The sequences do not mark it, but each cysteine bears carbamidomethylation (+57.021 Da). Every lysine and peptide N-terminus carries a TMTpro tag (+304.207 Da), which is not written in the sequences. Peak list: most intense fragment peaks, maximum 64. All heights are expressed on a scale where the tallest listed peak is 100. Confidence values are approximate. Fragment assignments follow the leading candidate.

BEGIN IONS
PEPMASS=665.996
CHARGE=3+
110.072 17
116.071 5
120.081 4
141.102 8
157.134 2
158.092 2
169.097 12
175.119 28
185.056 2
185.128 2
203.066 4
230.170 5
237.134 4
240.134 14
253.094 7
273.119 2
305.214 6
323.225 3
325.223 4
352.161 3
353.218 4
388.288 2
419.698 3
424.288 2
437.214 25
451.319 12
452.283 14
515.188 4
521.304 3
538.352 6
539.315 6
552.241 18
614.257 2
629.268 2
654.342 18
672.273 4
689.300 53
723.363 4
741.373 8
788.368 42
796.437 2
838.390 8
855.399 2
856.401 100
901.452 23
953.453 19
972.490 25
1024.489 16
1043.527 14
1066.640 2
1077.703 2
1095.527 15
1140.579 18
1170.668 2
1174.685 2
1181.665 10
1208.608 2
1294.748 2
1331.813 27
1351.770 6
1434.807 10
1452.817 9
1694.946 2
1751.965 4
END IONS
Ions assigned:
175.12,y1 +R
437.21,y3 +FD
552.24,y4 +D
689.30,y5 +H
788.37,y6 +V
901.45,y7 +I
972.49,y8 +A
1043.53,y9 +A
1140.58,y10 +P
452.28,b1 +F
539.32,b2 +S
654.34,b3 +D
741.37,b4 +S
856.40,b5 +D
953.45,b6 +P
1024.49,b7 +A
1095.53,b8 +A
1208.61,b9 +I
158.09,y1-NH3
273.12,y2-NH3
672.27,y5-NH3
521.30,b2-H2O
723.36,b4-H2O
838.39,b5-H2O
424.29,a1
141.10,internal PA-CO
157.13,internal AI-CO
169.10,internal PA
185.06,internal SD-H2O
185.13,internal AI
203.07,internal SD
237.13,internal VH
240.13,internal PAA
253.09,internal HD
352.16,internal VHD
353.22,internal PAAI
515.19,internal HDFD
110.07,H immonium
120.08,F immonium
305.21,tag ion
Peptide call: FSDSDPAAIVHDFDR 99%
Calculated mass: 1994.9659 Da
Intensity explained: 82%
Backbone bonds with an ion: 13 of 14
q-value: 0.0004
Protein: Integral membrane protein 2 (ITM2A, A0A9F2N510)
Position in protein: 121-135
Precursor neutral mass: 1994.966 Da

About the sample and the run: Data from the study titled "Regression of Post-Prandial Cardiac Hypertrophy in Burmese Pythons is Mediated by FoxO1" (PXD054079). Origin (species): Python bivittatus. Sample details: material: heart ventricle tissue; mixed: pooled feeding timepoints (TMT multiplex). Enzyme: trypsin. The mass spectrometer used for acquisition was Q Exactive HF-X. The software merged each recognised isotope cluster into one peak at charge 1.